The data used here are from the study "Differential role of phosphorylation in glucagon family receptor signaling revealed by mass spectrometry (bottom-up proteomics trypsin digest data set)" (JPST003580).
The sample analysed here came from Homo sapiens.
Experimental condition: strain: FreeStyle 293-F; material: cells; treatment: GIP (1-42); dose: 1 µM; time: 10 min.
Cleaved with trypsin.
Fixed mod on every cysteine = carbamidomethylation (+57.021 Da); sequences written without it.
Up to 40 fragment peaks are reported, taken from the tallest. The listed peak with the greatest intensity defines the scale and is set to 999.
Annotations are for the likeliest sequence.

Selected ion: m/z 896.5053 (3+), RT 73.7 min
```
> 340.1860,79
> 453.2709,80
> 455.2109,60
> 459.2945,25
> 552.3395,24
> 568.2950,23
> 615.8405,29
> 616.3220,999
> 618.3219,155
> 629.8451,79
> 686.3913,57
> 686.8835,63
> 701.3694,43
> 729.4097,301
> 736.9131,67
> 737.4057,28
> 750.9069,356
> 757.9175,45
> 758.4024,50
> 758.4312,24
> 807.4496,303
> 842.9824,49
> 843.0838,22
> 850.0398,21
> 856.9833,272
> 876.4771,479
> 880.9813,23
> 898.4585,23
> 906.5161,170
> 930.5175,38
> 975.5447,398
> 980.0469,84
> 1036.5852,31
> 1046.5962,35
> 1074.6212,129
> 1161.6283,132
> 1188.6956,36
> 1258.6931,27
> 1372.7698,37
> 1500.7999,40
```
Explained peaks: 616.3220 (y5) | 729.4097 (y6 +L) | 876.4771 (y7 +F) | 975.5447 (y8 +V) | 1074.6212 (y9 +V) | 1046.5962 (b10) | 1161.6283 (b11 +D) | 1258.6931 (b12 +P) | 629.8451 (b12^2+) | 686.3913 (b13^2+ +I) | 1500.7999 (b14 +E) | 750.9069 (b14^2+) | 807.4496 (b15^2+ +L) | 856.9833 (b16^2+ +V) | 906.5161 (b17^2+ +V) | 980.0469 (b18^2+ +F) | 1036.5852 (b19^2+ +L) | 930.5175 (b9-NH3) | 340.1860 (int. PIE) | 453.2709 (int. PIEL) | 455.2109 (int. DPIE) | 459.2945 (int. LVVF) | 552.3395 (int. PIELV)
Possible identities:
#1 AQLVVIAHDVDPIELVVFLPALCR | 90%
Modified residues: only the fixed ones
Chemical formula: C124H203N31O33S
Cleavages seen: 10 of 23
Protein match: Large ribosomal subunit protein eL8 (RPL7A, P62424)
Taxon: Homo sapiens
Neutral mass: 2686.494 Da